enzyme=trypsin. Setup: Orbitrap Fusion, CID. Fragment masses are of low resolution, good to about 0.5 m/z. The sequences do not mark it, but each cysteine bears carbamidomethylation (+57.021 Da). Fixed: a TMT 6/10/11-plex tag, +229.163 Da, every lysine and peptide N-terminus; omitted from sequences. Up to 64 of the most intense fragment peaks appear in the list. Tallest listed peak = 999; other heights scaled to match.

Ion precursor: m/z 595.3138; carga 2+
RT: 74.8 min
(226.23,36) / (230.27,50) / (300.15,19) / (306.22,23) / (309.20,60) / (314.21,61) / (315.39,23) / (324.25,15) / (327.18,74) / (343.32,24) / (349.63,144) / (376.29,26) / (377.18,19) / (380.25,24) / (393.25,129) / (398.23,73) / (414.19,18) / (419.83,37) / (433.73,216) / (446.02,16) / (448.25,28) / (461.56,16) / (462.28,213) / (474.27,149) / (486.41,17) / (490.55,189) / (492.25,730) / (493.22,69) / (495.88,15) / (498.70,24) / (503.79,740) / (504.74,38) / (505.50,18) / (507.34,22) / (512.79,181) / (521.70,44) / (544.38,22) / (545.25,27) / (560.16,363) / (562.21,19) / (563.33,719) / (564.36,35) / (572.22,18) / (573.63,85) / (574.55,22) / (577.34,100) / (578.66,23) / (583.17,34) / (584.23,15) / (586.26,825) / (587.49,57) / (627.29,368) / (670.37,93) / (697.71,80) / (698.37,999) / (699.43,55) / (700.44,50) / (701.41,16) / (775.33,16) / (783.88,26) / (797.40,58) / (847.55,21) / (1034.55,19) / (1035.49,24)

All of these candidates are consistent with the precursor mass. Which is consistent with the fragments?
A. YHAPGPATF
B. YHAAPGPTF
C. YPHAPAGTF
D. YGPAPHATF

Option: C; peptide: YPHAPAGTF.

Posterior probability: 99%
Peak annotations:
306.22 → y3-H2O
349.63 → b4²⁺
393.25 → b1
433.73 → b6²⁺
462.28 → a2
474.27 → y5-H2O
492.25 → y5
493.22 → y5 M+1
512.79 → b8²⁺
545.25 → y6-H2O
563.33 → y6
564.36 → y6 M+1
586.26 → prec-H2O²⁺
627.29 → b3
670.37 → a4
698.37 → b4
699.43 → b4 M+1
797.40 → y8